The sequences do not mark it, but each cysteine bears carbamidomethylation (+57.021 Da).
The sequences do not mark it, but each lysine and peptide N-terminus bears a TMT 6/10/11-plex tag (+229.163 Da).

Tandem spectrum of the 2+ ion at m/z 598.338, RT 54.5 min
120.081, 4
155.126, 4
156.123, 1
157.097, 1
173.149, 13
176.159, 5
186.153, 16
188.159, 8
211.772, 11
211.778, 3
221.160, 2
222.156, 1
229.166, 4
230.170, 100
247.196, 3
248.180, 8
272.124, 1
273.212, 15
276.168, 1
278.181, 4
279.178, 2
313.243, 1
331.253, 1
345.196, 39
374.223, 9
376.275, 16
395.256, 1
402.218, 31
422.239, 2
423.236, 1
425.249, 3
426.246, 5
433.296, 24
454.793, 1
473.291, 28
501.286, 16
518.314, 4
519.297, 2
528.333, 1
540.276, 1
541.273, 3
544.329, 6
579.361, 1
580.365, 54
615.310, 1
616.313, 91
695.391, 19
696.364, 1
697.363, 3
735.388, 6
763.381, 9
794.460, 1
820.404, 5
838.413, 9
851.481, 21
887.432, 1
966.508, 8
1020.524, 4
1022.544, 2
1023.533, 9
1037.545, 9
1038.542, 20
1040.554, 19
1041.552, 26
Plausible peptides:
  DGVDFGK, near certain
Formula: C48[13C]8H88N10[15N]2O16
Calculated monoisotopic mass: 1194.6650 Da
Cleavages seen: 6 of 6
Source protein: Fructose-bisphosphate aldolase B (Aldob, Q91Y97)
Residues: 141-147
Peak annotations: 120.08 = immonium F; 157.10 = internal-GV; 230.17 = cleaved tag; 272.12 = internal-GVD; 345.20 = b1; 374.22 = a2; 376.28 = y1; 402.22 = b2; 426.25 = y6 2+; 433.30 = y2; 473.29 = a3; 501.29 = b3; 580.37 = y3; 616.31 = b4; 695.39 = y4; 735.39 = a5; 763.38 = b5; 794.46 = y5; 820.40 = b6; 851.48 = y6

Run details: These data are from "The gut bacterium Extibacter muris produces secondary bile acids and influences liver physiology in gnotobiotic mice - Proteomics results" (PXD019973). The sample was taken from Mus musculus. Sample details: material: liver. The proteins had been digested by trypsin. Data acquired on Q Exactive HF.